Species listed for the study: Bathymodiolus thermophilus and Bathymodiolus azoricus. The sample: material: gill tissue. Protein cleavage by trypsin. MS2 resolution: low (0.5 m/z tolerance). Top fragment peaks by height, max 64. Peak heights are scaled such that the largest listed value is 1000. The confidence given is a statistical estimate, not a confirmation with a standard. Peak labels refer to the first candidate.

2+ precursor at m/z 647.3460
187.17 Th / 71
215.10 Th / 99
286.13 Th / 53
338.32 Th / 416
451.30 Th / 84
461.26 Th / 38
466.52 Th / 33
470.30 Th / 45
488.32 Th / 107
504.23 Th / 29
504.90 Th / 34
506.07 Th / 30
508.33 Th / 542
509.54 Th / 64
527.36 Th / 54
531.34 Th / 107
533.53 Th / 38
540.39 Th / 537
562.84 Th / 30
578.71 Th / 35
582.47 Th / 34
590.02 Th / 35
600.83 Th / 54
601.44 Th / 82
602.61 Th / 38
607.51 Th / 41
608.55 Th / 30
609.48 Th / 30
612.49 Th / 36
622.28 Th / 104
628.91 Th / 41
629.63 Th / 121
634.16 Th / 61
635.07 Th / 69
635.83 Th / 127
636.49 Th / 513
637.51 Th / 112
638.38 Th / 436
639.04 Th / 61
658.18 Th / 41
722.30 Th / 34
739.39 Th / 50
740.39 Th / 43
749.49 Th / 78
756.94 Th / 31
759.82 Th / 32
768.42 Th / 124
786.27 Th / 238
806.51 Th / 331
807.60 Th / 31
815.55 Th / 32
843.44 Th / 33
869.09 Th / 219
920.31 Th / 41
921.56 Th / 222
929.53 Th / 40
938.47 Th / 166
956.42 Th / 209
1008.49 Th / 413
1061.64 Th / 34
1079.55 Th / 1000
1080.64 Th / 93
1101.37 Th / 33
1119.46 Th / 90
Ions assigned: a(2) (187.17) | b(2) (215.10) | b(3) (286.13) | y(2) (338.32) | y(3) (451.30) | y(8)(2+) (461.26) | b(5)-H2O (470.30) | b(5) (488.32) | y(9)(2+) (504.90) | y(4) (508.33) | b(6)-H2O (527.36) | y(10)-H2O(2+) (531.34) | y(10)(2+) (540.39) | y(5) (636.49) | y(5) iso1 (637.51) | parent-H2O(2+) (638.38) | b(7) (658.18) | y(6) (749.49) | b(8)-H2O (768.42) | b(8) (786.27) | y(7) (806.51) | y(7) iso1 (807.60) | a(9) (815.55) | b(9) (843.44) | y(8) (921.56) | b(10)-H2O (938.47) | b(10) (956.42) | y(9) (1008.49) | y(10)-H2O (1061.64) | y(10) (1079.55) | y(10) iso1 (1080.64) | b(11) (1119.46)
Rank 1: TIASDGIQGLYR (prob. 99%)
Molecular formula: C56H92N16O19; Share of listed intensity explained: 79%; Observed mass: 1292.677 Da; Order not shown by the fragments: T1-I2